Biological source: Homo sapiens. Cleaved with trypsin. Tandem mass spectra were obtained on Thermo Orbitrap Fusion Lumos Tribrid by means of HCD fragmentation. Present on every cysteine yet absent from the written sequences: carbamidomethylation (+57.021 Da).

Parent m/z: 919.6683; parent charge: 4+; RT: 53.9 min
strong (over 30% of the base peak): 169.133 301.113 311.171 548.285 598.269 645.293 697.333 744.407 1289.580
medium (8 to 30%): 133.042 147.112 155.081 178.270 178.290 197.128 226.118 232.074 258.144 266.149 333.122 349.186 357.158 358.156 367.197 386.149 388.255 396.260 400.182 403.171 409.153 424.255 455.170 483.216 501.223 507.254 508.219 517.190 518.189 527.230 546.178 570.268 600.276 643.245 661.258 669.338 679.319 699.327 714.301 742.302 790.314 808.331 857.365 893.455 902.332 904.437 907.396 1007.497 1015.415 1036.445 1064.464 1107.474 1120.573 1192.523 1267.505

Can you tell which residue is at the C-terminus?
The residue is lysine (K).

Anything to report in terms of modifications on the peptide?
No, nothing to report.

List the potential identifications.
DGQVTCFVEACPPATCAVPVNIPGACCPVCLQK [very strong]

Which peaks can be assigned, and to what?
  133.04 immonium C(cam)
  147.11 y1+
  226.12 PGA internal
  258.14 y2-NH3+
  266.15 PPA internal
  301.11 b3+
  311.17 PVN internal
  333.12 ATC internal
  357.16 CPV internal
  367.20 PPAT internal
  386.15 PGAC internal
  388.26 y3+
  400.18 b4+
  409.15 TCF internal
  424.26 PVNI internal
  483.22 b5-H2O+
  508.22 VTCF internal
  517.19 CCPV internal
  527.23 PPATC internal
  546.18 PGACC internal
  548.29 y4+
  600.28 PATCAV internal
  643.25 b6-H2O+
  645.29 y11++
  661.26 b6+
  744.41 y6+
  790.31 b7-H2O+
  808.33 b7+
  904.44 y7+
  907.40 b8+
  1036.45 b9+
  1064.46 y8+
  1107.47 b10+
  1192.52 y10+
  1267.51 b11+
  1289.58 y11+

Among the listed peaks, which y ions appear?
y1, y3, y4, y6, y7, y8, y10 and y11.

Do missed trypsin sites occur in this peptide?
Missed sites: 0.